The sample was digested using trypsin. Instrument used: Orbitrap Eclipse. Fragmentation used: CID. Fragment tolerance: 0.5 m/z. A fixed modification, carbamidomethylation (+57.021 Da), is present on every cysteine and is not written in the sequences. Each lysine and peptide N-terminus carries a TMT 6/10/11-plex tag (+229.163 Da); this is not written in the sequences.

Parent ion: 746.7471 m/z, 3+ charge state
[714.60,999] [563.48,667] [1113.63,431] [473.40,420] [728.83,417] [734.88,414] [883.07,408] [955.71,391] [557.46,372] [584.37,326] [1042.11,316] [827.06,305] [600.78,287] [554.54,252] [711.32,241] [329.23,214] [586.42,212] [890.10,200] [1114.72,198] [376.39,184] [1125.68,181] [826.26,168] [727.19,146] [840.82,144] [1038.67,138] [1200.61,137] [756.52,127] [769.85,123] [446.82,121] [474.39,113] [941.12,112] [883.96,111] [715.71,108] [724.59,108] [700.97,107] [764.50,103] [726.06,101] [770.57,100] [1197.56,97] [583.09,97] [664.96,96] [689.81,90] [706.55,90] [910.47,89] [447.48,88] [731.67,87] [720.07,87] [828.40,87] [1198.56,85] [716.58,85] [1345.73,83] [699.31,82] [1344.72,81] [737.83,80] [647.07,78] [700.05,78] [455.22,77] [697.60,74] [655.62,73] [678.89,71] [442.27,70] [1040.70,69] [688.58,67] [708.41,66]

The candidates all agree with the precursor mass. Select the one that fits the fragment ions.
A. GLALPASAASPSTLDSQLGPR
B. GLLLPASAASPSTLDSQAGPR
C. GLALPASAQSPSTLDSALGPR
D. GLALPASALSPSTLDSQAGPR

C, peptide GLALPASAQSPSTLDSALGPR.

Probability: 99%
Ion assignments:
ion	m/z
y3	329.23
y4	442.27
b10-H2O^2	554.54
y11^2	557.46
b10^2	563.48
b4	584.37
y12^2	600.78
b12^2	655.62
y13^2	664.96
y15-H2O^2	734.88
y16-H2O^2	770.57
y8	828.40
b17-H2O^2	890.10
b8	910.47
b18^2	955.71
b9	1038.67
y11	1113.63
y11 iso1	1114.72
b10	1125.68
y12	1200.61